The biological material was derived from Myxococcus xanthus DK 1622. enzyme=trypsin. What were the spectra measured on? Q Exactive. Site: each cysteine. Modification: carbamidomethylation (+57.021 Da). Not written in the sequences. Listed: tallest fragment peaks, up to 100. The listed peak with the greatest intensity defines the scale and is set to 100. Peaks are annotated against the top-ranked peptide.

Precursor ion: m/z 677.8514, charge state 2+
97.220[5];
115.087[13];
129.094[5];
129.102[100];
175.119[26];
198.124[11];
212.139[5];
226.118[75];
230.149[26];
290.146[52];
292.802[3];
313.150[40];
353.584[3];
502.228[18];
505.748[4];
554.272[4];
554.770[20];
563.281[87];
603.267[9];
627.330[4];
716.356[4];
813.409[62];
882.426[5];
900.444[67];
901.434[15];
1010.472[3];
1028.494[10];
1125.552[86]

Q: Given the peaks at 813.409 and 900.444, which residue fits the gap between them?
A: A residue mass of 87.032, that of serine (S), matches the observed gap of 87.035.

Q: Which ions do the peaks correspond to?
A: y10^2+ (563.28), y10 (1125.55), int. PQ (226.12), y8 (900.44), y7 (813.41), y2 (290.15), int. PQS (313.15), y1 (175.12), b2 (230.15), y10-NH3^2+ (554.77), y4 (502.23), int. PQ-CO (198.12), y9 (1028.49), y5 (603.27), y8-H2O (882.43), b2-H2O (212.14), y11^2+ (627.33), y6 (716.36), y10-H2O^2+ (554.27), y9-H2O^2+ (505.75)

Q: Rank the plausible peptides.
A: TKPQSPLTPDDR
How sure: 99%
Competing matches: none

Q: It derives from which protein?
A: Membrane protein (MXAN_4134, Q1D4W4), residues 232 to 243.

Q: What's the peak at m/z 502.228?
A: Assignment for m/z 502.228: y4, i.e. the last 4 residues (PDDR), charge 1+.

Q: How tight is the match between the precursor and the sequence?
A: With a calculated m/z of 677.8517, the error comes to -0.4 ppm.

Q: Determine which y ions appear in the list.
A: y1, y2, y4, y5, y6, y7, y8, y9, y10 and y11.